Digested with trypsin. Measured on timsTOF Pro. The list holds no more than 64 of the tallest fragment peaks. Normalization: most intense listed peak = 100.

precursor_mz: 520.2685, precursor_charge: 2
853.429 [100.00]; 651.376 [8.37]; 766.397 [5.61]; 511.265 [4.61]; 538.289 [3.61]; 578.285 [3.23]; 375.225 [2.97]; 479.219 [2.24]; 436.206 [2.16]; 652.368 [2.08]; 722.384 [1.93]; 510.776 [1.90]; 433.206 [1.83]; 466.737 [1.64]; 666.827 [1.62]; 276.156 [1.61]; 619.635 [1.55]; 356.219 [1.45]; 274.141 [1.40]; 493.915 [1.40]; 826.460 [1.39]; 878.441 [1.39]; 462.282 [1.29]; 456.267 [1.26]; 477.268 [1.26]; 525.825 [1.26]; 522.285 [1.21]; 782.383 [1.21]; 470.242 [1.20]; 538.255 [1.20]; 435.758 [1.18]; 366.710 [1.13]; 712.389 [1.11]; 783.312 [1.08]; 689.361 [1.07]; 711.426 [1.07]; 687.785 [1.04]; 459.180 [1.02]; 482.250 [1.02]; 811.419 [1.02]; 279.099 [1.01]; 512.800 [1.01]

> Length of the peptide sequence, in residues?
A total of 9 residues.

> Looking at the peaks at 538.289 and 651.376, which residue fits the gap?
With a residue mass of 113.084, leucine or isoleucine (L/I) matches the gap of 113.087.

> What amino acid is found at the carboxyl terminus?
K = lysine.

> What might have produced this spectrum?
SVSDLYVQ[Deamidated]K [0.98]

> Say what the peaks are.
276.156 → y2 +Q[Deamidated]K
375.225 → y3 +V
538.289 → y4 +Y
651.376 → y5 +L
766.397 → y6 +D
853.429 → y7 +S
274.141 → b3 +SVS
511.265 → prec-18^2